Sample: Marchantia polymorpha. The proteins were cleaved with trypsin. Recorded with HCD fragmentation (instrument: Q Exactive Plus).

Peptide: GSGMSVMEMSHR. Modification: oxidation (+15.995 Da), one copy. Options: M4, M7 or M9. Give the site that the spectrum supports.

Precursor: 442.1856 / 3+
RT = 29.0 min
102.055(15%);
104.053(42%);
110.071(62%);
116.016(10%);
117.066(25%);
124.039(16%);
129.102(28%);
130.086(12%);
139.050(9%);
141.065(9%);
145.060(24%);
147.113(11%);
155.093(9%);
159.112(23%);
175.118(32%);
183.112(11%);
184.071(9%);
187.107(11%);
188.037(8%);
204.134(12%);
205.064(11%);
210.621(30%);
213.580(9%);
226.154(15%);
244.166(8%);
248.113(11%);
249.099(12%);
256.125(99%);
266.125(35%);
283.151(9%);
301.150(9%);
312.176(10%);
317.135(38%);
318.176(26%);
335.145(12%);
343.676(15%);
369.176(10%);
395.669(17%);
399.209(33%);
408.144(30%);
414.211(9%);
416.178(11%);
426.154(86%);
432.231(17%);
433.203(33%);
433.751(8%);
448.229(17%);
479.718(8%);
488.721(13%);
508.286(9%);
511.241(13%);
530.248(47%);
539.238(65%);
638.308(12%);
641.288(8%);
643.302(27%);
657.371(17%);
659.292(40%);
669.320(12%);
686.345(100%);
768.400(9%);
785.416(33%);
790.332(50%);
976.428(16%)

Localization to M4 is in line with y_6^2 at 395.669, y_6 at 790.332 and y_8 at 976.428; localization to M7 is not. For y_4 at 530.248, y_5 at 659.292 and y_6 at 790.332, M4 gives a match and placement on M9 gives none. The position is M4, as in GSGM(ox)SVMEMSHR.

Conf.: 99%
Assignments:
| m/z | ion |
|---|---|
| 102.055 | imm E |
| 104.053 | imm M |
| 110.071 | imm H |
| 117.066 | a_2 |
| 145.060 | b_2 |
| 175.118 | y_1 |
| 184.071 | b_3-H2O |
| 312.176 | y_2 |
| 395.669 | y_6^2 |
| 399.209 | y_3 |
| 479.718 | y_8-H2O^2 |
| 488.721 | y_8^2 |
| 530.248 | y_4 |
| 659.292 | y_5 |
| 790.332 | y_6 |
| 976.428 | y_8 |